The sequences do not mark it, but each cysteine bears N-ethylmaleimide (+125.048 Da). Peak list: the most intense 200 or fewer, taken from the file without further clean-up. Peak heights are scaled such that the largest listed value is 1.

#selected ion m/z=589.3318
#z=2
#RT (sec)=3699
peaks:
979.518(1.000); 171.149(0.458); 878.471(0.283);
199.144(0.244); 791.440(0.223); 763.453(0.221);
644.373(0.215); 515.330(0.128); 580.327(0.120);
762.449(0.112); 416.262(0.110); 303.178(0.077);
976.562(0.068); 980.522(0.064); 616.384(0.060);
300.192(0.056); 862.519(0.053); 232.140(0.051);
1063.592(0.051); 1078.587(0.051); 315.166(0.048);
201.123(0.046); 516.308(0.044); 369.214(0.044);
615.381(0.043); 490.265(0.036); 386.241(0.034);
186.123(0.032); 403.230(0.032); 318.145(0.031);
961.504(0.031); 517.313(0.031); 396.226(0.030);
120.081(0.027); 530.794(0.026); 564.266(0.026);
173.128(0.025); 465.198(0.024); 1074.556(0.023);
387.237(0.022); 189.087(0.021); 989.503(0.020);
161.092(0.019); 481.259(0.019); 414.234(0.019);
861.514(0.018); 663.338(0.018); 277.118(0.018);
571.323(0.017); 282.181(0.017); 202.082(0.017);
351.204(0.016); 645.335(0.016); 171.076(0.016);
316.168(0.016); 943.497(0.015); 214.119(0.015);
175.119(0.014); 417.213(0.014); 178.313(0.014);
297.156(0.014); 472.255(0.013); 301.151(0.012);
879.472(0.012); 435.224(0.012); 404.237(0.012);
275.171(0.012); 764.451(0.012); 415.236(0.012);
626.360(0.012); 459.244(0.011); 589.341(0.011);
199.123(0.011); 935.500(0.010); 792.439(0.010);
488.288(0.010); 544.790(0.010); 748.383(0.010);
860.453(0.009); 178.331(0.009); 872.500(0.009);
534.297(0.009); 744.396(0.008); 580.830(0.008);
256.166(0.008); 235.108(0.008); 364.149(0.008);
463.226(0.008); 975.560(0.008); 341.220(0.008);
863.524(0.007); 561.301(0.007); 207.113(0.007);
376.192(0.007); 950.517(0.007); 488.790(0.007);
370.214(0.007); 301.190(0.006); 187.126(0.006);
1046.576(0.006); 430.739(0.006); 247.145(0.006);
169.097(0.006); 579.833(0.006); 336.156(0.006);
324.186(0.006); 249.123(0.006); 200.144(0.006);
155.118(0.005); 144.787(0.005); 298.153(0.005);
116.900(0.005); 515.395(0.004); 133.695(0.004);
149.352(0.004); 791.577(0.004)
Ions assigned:
120.081 immonium F
161.092 int. TS-CO
171.076 int. TS-H2O
171.149 a2
175.119 y1
189.087 int. TS
199.144 b2
207.113 int. SF-CO
232.140 y2
235.108 int. SF
249.123 int. FE-CO
277.118 int. FE
282.181 b3-H2O
300.192 b3
303.178 y3
318.145 int. TSF-H2O
336.156 int. TSF
341.220 int. VLAG
364.149 int. SFE
369.214 b4-H2O
370.214 b4-H2O iso1
396.226 y7++
416.262 y4
430.739 y8-H2O++
435.224 int. VTSF
465.198 int. TSFE
481.259 y9-H2O++
490.265 y9++
515.330 y5
530.794 y10-H2O++
534.297 b5
580.327 precursor-H2O++
580.830 precursor-H2O++ iso1
626.360 y6-H2O
644.373 y6
663.338 b6
744.396 b7-H2O
791.440 y7
792.439 y7 iso1
878.471 y8
879.472 y8 iso1
961.504 y9-H2O
979.518 y9
980.522 y9 iso1
1078.587 y10
Peptide call: VVTSFEVLAGR (confidence 99%)
Chemical formula: C53H88N14O16 | Matched intensity: 71% | Bond coverage: 10 of 10 | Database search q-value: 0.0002 | Order taken from the database: none
Likely also present: LSNVFVIGAGAK/2 at m/z 588.34, with b2 201.123, y3 275.171, b3 315.166, y5 403.230, b4 414.234, b5 561.301, y7 615.381, y8 762.449, y9 861.514, y10 975.560

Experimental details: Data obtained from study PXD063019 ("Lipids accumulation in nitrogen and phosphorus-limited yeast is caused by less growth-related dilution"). Organisms in this study: Yarrowia lipolytica and Rhodotorula toruloides. Enzyme: trypsin. Method used for fragmentation: HCD.